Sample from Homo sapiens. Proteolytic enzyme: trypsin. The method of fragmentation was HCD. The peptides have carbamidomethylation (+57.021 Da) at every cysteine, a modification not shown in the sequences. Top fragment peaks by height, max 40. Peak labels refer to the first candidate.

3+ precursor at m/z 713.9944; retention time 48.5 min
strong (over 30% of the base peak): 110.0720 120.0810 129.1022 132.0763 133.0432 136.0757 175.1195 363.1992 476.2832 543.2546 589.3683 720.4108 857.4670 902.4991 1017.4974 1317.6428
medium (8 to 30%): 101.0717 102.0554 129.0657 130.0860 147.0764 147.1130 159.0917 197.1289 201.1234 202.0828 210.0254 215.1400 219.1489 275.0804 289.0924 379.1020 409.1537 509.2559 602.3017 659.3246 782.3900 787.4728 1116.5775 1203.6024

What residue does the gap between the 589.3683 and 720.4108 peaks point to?
The residue mass of methionine (M) is 131.0405, which matches the gap of 131.0425.

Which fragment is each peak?
175.1195  y1 +R
363.1992  y3 +ST
476.2832  y4 +L
589.3683  y5 +L
720.4108  y6 +M
857.4670  y7 +H
1017.4974  y8 +C
509.2559  y8^2
1116.5775  y9 +V
1203.6024  y10 +S
602.3017  y10^2
1317.6428  y11 +N
659.3246  y11^2
782.3900  y13^2 +FV
147.0764  a2
201.1234  internal LS
202.0828  internal SN
275.0804  internal NC
101.0717  Imm-Q
110.0720  Imm-H
120.0810  Imm-F
133.0432  Imm-C(cam)

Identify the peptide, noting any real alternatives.
SSNCQFVNSVCHMLLSTR [high]

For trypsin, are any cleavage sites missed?
None.